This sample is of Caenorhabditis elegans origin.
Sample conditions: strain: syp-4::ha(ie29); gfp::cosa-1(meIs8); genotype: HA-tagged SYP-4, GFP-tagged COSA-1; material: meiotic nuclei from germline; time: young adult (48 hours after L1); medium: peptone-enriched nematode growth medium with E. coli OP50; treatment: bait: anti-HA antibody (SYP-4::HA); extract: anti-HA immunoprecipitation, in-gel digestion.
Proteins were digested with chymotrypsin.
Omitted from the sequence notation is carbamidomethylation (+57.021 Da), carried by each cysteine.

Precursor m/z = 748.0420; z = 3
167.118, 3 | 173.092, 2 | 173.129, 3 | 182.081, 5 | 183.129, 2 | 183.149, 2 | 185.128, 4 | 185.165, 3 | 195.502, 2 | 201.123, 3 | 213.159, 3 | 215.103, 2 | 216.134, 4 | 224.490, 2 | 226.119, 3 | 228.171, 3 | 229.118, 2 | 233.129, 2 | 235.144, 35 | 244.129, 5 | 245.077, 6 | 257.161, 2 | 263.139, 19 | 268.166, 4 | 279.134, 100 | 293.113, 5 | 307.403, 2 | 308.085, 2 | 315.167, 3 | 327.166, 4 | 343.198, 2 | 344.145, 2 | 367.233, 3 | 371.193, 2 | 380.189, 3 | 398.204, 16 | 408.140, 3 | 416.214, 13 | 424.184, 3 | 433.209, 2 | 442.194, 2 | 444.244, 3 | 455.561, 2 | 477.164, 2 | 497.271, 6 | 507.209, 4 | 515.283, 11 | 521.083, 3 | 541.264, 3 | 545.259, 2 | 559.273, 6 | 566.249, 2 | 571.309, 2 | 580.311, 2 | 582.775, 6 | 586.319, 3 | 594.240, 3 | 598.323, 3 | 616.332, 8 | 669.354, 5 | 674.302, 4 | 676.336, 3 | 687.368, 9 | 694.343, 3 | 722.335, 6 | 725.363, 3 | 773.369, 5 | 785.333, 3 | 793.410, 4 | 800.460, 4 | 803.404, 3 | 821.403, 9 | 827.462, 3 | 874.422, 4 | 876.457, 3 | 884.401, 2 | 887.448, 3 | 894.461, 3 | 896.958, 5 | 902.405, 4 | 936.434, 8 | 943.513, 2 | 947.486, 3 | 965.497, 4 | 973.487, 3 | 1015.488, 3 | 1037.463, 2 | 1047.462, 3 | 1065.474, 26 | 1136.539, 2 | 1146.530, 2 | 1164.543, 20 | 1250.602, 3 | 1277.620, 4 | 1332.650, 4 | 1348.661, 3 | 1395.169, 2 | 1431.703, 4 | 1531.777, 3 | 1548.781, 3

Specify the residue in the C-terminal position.
Tyrosine (Y)

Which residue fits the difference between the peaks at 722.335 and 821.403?
Observed difference: 99.068. Matching residue: valine (V). Residue mass: 99.068.

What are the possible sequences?
VYEDSKVDEVLATVKDATPY
Estimated probability: 0.99

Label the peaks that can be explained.
182.081: y1; 279.134: y2; 566.249: y5; 694.343: y6; 793.410: y7; 894.461: y8; 965.497: y9; 263.139: b2; 507.209: b4; 594.240: b5; 722.335: b6; 821.403: b7; 936.434: b8; 1065.474: b9; 1164.543: b10; 582.775: b10++; 1277.620: b11; 1348.661: b12; 725.363: b13++; 1548.781: b14; 433.209: y4-H2O; 676.336: y6-H2O; 947.486: y9-H2O; 1047.462: b9-H2O; 1146.530: b10-H2O; 1431.703: b13-H2O; 887.448: b16-H2O++; 973.487: b18-H2O++; 235.144: a2; 173.092: internal AT; 173.129: internal TV-CO; 185.128: internal LA; 185.165: internal VL-CO; 201.123: internal TV; 213.159: internal VL; 215.103: internal VD; 216.134: internal SK; 228.171: internal KV; 229.118: internal EV; 244.129: internal KD; 245.077: internal ED; 293.113: internal YE; 315.167: internal KDA; 343.198: internal KVD; 344.145: internal VDE; 408.140: internal YED; 416.214: internal KDAT; 444.244: internal TVKD